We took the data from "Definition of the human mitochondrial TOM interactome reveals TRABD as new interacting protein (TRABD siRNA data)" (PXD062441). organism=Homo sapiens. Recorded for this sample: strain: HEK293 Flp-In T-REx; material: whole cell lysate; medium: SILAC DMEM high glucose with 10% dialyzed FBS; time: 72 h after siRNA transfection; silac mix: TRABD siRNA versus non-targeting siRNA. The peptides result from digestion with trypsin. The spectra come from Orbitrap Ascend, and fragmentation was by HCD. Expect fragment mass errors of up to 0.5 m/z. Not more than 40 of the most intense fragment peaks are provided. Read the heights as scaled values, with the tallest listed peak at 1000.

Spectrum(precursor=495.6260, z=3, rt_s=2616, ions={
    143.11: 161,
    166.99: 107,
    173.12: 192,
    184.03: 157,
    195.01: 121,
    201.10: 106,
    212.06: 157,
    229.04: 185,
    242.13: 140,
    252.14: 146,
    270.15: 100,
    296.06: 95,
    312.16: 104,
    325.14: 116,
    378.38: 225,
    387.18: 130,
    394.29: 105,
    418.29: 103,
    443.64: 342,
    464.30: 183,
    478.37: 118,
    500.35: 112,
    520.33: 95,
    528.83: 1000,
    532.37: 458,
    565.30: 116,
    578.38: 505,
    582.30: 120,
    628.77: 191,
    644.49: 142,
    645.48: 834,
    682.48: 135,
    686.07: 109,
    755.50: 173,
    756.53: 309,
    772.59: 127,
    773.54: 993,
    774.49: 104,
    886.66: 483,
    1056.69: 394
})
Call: NNTVGLIQLNR(+10)PK(+8)
Confidence: very high, 99%
Molecular formula: C51[13C]12H111N15[15N]6O19 | Calculated monoisotopic mass: 1483.8590 Da | Mass error: -1.9 ppm | Taxon: Homo sapiens | Measured neutral mass: 1483.856 Da | Residues the ladder does not order: P12-K13
Peaks accounted for: 201.10 = a2, 212.06 = b2-17, 229.04 = b2, 252.14 = y2, 312.16 = b3-18, 387.18 = y6^2, 418.29 = y3, 443.64 = y7^2, 500.35 = y8^2, 528.83 = y9^2, 532.37 = y4, 578.38 = y10^2, 582.30 = b6-17, 628.77 = y11^2, 645.48 = y5, 686.07 = y12^2, 756.53 = y6-17, 773.54 = y6, 774.49 = y6 iso1, 886.66 = y7, 1056.69 = y9